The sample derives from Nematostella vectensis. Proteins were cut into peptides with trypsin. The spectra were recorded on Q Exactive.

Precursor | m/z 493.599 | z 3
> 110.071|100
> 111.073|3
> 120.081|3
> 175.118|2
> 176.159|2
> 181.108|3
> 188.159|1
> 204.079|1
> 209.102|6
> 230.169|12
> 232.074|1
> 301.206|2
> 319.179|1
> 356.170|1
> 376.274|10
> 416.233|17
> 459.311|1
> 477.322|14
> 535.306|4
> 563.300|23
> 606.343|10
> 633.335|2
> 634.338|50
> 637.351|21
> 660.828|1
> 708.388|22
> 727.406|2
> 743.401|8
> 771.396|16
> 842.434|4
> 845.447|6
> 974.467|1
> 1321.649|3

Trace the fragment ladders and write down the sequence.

At charge 3+, a precursor m/z of 493.599 gives a neutral mass of 1477.775 Da.

With water plus a proton (19.018) as the starting point, the y ladder from the C-terminus reads:
y1 376.274: +357.256 = K(+229.16)
y2 477.322: +101.048 = T
y3 637.351: +160.029 = C(+57.02)
y4 708.388: +71.037 = A
y5 845.447: +137.059 = H
Gap from the last y ion to MH+: 633.34 = residues not identified by this step

b ladder as read from the N-terminus, with a proton (1.007) as the base:
b1 301.206: +300.199 = A with the terminal +229.16
b2 416.233: +115.027 = D
b3 563.300: +147.067 = F
b4 634.338: +71.038 = A
b5 771.396: +137.058 = H
b6 842.434: +71.038 = A
Remainder from the last b ion to MH+ minus water: 618.34 = residues not identified by this step

Spectrum assigned to (+229.16)-ADFAHAC(+57.02)TK(+229.16) (calc. 1477.775 Da).

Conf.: secure, 99%
Annotated peaks: 110.07 is imm(H); 111.07 is imm(H) isotope; 120.08 is imm(F); 181.11 is int AH-CO; 204.08 is int AC(+57.02)-CO; 209.10 is int AH; 230.17 is intact tag; 232.07 is int AC(+57.02); 301.21 is b1; 319.18 is y3++; 356.17 is int FAH; 376.27 is y1; 416.23 is b2; 459.31 is y2-H2O; 477.32 is y2; 535.31 is a3; 563.30 is b3; 606.34 is a4; 634.34 is b4; 637.35 is y3; 708.39 is y4; 743.40 is a5; 771.40 is b5; 842.43 is b6; 845.45 is y5